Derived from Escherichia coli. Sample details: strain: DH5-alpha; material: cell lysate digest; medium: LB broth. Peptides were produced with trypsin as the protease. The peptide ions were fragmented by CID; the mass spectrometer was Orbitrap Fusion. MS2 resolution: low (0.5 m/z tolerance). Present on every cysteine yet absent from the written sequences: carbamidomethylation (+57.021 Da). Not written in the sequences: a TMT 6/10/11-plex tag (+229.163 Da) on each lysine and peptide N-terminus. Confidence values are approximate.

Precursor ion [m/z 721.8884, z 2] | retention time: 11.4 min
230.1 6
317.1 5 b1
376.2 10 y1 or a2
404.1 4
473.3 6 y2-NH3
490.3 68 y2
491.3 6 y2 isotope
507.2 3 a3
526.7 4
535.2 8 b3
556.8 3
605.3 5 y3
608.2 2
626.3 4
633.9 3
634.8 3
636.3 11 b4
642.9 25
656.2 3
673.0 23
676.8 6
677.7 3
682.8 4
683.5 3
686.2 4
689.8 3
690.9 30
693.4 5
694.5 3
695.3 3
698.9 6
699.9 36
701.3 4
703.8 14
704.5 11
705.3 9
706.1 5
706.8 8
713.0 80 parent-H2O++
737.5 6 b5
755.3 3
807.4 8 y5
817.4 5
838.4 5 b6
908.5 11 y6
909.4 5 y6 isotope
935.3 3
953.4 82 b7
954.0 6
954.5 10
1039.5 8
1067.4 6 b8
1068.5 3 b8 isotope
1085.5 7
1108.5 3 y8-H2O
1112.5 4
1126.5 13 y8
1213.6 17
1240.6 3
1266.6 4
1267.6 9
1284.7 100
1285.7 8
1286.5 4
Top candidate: SSMTTTDNK (0.99)
Modifications: only the fixed ones
Calculated monoisotopic mass: 1441.7488 Da
Precursor error: +9.3 ppm
Share of listed intensity explained: 45%
Taxon: Escherichia coli
Measured neutral mass: 1441.762 Da
Stretches of unproven order: S2-M3